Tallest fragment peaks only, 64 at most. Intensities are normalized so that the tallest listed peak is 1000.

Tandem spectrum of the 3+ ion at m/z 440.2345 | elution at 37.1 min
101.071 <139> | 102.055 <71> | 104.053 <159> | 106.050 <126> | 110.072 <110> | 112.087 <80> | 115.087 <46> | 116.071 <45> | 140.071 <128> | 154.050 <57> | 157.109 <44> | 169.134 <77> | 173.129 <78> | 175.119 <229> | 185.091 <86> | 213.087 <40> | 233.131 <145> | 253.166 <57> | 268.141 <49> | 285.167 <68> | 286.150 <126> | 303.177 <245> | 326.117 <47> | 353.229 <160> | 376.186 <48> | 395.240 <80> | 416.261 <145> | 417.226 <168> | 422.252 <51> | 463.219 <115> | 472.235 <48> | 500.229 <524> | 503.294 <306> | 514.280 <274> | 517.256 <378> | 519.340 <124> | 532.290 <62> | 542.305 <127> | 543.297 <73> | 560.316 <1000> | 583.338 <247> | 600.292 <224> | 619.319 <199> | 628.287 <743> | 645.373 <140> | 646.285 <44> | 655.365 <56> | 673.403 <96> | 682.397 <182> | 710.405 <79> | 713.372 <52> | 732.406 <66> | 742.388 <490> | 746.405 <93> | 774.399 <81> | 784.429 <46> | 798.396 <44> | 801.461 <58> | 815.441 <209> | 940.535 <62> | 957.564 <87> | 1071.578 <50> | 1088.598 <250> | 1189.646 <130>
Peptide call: ETMRQLGSLQR
Probability correct: 99%
PTMs: none | Theoretical neutral mass: 1317.6823 Da | Error: -0.5 ppm | Share of listed intensity explained: 54% | Backbone bonds with an ion: 10 of 10 | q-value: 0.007 | Protein match: Ameloblastin (AMBN, Q9NP70) | Organism: Homo sapiens | Order not fixed by the main ion series: none
Peak annotations:
| m/z | ion |
|---|---|
| 101.071 | imm(Q) |
| 102.055 | a1+ |
| 104.053 | imm(M) |
| 112.087 | imm(R-NH3) |
| 157.109 | y1-H2O+ |
| 175.119 | y1+ |
| 213.087 | b2-H2O+ |
| 285.167 | y2-H2O+ |
| 286.150 | y2-NH3+ |
| 303.177 | y2+ |
| 416.261 | y3+ |
| 500.229 | b4-H2O+ |
| 503.294 | y4+ |
| 517.256 | int TMRQ |
| 542.305 | y5-H2O+ |
| 560.316 | y5+ |
| 628.287 | b5-H2O+ |
| 673.403 | y6+ |
| 784.429 | y7-NH3+ |
| 798.396 | b7-H2O+ |
| 801.461 | y7+ |
| 940.535 | y8-NH3+ |
| 957.564 | y8+ |
| 1071.578 | y9-NH3+ |
| 1088.598 | y9+ |
| 1189.646 | y10+ |

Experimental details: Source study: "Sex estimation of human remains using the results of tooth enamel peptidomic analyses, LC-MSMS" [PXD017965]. This sample is of Homo sapiens origin. Recorded for this sample: material: tooth enamel (archaeological remains). Protease: none. MS instrument: Q Exactive.